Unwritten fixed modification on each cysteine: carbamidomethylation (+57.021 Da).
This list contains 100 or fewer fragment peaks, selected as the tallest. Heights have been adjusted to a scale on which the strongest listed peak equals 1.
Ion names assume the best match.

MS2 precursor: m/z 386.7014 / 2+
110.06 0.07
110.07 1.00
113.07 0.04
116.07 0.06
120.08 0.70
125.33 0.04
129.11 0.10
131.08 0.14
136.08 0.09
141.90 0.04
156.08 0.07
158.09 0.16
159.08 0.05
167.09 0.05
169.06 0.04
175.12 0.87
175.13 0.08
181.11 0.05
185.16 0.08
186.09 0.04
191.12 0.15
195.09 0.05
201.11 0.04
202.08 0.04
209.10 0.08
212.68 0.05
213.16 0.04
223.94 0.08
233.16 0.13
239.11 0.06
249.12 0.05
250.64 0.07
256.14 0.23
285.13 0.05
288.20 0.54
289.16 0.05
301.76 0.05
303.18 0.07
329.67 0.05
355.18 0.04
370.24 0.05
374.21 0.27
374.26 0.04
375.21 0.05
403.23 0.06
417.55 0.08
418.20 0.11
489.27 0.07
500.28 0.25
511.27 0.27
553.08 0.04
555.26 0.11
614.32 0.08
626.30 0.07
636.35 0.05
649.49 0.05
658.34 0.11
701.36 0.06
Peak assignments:
131.08  a2
158.09  y1-NH3
159.08  b2
175.12  y1
250.64  y4(2+)
288.20  y2
403.23  y3
500.28  y4
614.32  y5
701.36  y6
Likeliest peptide: ASNPDLR
ID confidence: 0.99
PTMs: none
Explained intensity: 30%
Backbone bonds with an ion: 6 of 6
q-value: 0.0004
Order taken from the database: none

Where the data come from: The biological source of the sample is Homo sapiens. Sample conditions: material: brain tissue, entorhinal cortex; clinical group: Alzheimer's disease (Braak stage III-IV); extract: NAS-d3 chemical acetylation, unenriched peptides (global proteome and acetylome). The peptides result from digestion with trypsin. Measured on Q Exactive HF (HCD).